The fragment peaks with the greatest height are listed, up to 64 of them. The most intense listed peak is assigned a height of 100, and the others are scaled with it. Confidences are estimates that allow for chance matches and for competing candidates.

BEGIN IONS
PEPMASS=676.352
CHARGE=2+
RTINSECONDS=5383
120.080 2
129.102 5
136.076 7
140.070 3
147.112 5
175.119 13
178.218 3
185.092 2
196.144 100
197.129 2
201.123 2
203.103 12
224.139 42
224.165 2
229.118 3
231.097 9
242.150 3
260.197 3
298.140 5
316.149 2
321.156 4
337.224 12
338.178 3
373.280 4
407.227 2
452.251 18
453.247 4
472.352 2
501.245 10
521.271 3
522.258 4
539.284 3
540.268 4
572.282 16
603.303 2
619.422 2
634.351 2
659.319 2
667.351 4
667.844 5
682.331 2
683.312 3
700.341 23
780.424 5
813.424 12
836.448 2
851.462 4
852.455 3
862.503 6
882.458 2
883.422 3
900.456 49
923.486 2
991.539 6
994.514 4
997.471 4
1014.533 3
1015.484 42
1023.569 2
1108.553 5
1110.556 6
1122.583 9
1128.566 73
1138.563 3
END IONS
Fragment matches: none
Assignment: no peptide assigned
Observed mass: 1350.689 Da

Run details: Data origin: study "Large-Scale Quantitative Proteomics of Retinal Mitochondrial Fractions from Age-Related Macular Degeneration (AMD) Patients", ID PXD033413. Sample source (organism): Homo sapiens. Digestion: trypsin. The instrument in this experiment was Orbitrap Fusion Lumos.